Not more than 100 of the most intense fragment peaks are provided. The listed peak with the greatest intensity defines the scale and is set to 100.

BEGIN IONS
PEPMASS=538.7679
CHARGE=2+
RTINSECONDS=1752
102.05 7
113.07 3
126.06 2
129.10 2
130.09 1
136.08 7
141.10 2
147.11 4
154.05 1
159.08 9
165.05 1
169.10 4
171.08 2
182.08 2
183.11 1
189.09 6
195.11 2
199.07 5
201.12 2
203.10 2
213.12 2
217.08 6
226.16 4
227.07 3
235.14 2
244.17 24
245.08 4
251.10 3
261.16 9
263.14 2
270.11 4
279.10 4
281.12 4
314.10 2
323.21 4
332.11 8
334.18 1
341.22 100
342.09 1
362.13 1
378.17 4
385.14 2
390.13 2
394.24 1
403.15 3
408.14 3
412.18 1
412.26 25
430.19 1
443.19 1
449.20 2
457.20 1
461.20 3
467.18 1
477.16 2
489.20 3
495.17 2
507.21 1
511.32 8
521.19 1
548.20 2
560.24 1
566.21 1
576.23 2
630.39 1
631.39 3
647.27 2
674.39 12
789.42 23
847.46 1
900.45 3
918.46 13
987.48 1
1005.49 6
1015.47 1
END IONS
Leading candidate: ASEDYVAPPK
Confidence: high
Modified residues: none | Formula: C48H73N11O17 | Calculated monoisotopic mass: 1075.5186 Da | Precursor mass error: +2.5 ppm | Matched intensity: 86% | Bonds covered: 9 of 9 | Protein's organism: Homo sapiens | Order not fixed by the main ion series: none
Fragment ions:
147.11  y1+
244.17  y2+
341.22  y3+
412.26  y4+
511.32  y5+
674.39  y6+
789.42  y7+
918.46  y8+
1005.49  y9+
159.08  b2+
403.15  b4+
566.21  b5+
129.10  y1-H2O+
130.09  y1-NH3+
226.16  y2-H2O+
323.21  y3-H2O+
394.24  y4-H2O+
900.45  y8-H2O+
987.48  y9-H2O+
270.11  b3-H2O+
385.14  b4-H2O+
548.20  b5-H2O+
647.27  b6-H2O+
141.10  internal AP-CO
169.10  internal AP
189.09  internal SE-CO
195.11  internal PP
199.07  internal SE-H2O
217.08  internal SE
227.07  internal ED-H2O
235.14  internal YV-CO
245.08  internal ED
251.10  internal DY-CO
263.14  internal YV
279.10  internal DY
314.10  internal SED-H2O
332.11  internal SED
334.18  internal YVA
378.17  internal DYV
390.13  internal EDY-H2O
408.14  internal EDY
449.20  internal DYVA
495.17  internal SEDY
507.21  internal EDYV
102.05  Imm-E
136.08  Imm-Y

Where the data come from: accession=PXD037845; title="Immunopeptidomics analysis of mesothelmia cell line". Source organism: Homo sapiens. Enzyme: none (no digestion step). What were the spectra measured on? Orbitrap Fusion.